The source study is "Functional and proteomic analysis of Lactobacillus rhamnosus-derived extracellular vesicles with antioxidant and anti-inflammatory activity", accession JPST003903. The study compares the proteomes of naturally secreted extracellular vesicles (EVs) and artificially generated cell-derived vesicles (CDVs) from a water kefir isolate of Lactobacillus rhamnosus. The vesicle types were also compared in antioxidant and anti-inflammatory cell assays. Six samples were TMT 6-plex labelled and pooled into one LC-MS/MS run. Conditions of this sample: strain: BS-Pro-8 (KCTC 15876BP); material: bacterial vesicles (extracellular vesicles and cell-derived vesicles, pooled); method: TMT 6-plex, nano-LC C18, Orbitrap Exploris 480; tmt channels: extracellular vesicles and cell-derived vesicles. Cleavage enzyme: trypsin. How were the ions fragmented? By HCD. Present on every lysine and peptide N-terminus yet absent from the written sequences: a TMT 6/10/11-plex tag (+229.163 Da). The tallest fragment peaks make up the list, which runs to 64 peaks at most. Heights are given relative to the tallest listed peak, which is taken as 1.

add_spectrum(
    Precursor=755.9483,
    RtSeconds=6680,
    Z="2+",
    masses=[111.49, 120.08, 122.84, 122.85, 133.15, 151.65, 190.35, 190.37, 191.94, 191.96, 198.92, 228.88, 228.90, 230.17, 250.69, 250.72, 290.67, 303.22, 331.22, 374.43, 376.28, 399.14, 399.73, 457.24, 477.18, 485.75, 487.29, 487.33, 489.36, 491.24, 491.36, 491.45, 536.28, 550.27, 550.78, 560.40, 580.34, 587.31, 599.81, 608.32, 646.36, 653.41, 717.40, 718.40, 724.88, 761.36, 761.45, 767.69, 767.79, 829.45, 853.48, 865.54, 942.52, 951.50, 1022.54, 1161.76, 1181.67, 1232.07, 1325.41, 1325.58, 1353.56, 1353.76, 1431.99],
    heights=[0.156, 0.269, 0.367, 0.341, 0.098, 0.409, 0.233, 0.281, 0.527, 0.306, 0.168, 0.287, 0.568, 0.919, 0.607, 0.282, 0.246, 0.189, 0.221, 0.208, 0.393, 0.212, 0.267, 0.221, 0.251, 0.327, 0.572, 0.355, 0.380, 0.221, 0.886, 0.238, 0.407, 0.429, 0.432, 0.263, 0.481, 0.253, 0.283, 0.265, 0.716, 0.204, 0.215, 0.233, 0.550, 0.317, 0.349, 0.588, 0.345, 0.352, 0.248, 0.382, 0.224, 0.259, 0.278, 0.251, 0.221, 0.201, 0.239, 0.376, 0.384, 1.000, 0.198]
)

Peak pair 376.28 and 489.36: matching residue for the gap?
The gap amounts to 113.08; the matching residue is leucine or isoleucine (L/I) at residue mass 113.08.

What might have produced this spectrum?
TLSDAYAALK
Est. probability: 0.99

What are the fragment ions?
376.28,y1
489.36,y2
560.40,y3
865.54,y6
331.22,b1
646.36,b4
717.40,b5
951.50,b7
1022.54,b8
303.22,a1
230.17,whole tag

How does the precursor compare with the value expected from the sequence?
Using the theoretical m/z of 755.9477, one obtains an error of +0.8 ppm.